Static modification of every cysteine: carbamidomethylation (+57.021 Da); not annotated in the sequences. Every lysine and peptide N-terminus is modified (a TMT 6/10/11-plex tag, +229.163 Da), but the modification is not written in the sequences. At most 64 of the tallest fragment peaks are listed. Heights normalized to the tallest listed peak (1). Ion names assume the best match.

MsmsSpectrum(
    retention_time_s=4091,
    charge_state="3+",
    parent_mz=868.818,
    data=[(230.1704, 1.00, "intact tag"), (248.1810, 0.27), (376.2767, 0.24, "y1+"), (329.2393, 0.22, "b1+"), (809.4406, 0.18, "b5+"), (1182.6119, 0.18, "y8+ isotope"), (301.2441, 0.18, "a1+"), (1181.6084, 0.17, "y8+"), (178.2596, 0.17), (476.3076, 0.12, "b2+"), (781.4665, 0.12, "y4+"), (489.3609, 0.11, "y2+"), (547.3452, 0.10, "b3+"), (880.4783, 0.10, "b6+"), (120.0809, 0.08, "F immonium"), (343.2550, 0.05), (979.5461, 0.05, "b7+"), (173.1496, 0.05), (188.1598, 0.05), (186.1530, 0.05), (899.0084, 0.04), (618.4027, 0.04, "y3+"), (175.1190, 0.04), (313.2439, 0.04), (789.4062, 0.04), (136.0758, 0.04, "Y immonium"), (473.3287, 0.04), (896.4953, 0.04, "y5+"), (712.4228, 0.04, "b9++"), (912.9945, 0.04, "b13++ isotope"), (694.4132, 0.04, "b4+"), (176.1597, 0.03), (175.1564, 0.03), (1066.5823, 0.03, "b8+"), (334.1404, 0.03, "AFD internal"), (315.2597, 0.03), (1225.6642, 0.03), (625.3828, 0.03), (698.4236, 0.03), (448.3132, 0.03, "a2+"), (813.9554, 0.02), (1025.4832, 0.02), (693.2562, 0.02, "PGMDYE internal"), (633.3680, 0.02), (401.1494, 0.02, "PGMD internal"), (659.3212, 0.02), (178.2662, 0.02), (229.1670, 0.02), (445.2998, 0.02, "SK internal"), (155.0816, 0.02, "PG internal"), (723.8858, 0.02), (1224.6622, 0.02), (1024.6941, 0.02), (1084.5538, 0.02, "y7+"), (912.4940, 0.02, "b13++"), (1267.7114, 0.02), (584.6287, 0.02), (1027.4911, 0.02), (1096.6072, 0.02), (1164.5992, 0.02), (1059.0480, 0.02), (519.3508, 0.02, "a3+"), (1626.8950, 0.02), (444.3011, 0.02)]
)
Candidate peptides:
* VFAFDAVSKPGMDYELK	near certain, 99%
Theoretical neutral mass: 2603.4278 Da
Neutral mass: 2603.432 Da

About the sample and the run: The sample under study is from Cricetulus griseus. Conditions of this sample: tmt channels: CHO-K1-IgG cells, CHL-YN-IgG cells, lung tissue (triplicates); fraction: 24. Proteins were digested with trypsin. Instrument: Orbitrap Fusion Lumos; fragmentation: HCD.